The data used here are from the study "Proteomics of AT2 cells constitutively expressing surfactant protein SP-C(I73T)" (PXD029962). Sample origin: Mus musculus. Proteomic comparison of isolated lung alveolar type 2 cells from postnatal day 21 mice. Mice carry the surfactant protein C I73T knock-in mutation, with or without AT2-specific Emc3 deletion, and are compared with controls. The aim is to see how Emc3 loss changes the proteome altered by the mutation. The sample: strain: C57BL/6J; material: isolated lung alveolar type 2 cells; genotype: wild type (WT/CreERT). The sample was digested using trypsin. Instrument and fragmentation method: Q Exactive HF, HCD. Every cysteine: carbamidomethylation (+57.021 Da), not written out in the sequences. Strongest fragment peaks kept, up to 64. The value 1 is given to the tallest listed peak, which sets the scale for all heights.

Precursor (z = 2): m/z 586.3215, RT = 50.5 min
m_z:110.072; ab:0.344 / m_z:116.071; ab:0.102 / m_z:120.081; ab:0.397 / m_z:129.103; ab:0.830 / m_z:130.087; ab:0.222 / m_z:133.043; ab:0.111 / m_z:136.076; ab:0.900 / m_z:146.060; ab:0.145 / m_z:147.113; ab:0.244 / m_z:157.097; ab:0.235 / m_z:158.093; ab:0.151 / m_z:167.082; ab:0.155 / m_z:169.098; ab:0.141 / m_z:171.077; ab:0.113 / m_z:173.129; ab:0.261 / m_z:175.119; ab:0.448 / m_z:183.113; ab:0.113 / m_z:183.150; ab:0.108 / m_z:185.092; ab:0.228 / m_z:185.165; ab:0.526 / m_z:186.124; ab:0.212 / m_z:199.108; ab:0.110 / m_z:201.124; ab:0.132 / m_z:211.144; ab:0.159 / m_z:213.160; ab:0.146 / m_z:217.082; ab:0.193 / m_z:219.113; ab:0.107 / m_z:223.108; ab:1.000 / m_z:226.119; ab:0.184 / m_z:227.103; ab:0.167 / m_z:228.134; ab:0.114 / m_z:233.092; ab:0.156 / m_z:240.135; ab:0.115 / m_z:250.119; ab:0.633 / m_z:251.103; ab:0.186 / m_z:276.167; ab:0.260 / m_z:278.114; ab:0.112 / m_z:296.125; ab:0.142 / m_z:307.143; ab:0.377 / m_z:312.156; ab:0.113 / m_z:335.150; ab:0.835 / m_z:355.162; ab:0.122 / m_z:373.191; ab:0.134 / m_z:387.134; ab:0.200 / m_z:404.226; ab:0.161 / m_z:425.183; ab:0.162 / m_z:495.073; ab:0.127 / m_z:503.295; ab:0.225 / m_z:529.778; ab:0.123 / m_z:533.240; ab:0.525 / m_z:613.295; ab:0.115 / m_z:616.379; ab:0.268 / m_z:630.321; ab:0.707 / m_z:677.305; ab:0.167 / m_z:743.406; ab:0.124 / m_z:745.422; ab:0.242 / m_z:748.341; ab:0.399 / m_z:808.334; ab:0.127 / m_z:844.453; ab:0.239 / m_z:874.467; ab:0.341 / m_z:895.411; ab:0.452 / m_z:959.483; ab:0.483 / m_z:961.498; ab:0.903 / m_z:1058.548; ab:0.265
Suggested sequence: LPSEELVQTR
How sure: 0.99
Close rivals: none close
Mass error: +3.4 ppm
Share of listed intensity explained: 20%
Cleavages seen: 9 of 9
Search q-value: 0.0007
Neutral mass: 1170.628 Da
Order not shown by the fragments: none
Marked peaks: 175.12 y1 +R, 276.17 y2 +T, 404.23 y3 +Q, 503.30 y4 +V, 616.38 y5 +L, 745.42 y6 +E, 874.47 y7 +E, 961.50 y8 +S, 1058.55 y9 +P, 529.78 y9++, 211.14 b2 +LP, 158.09 y1-NH3, 183.15 a2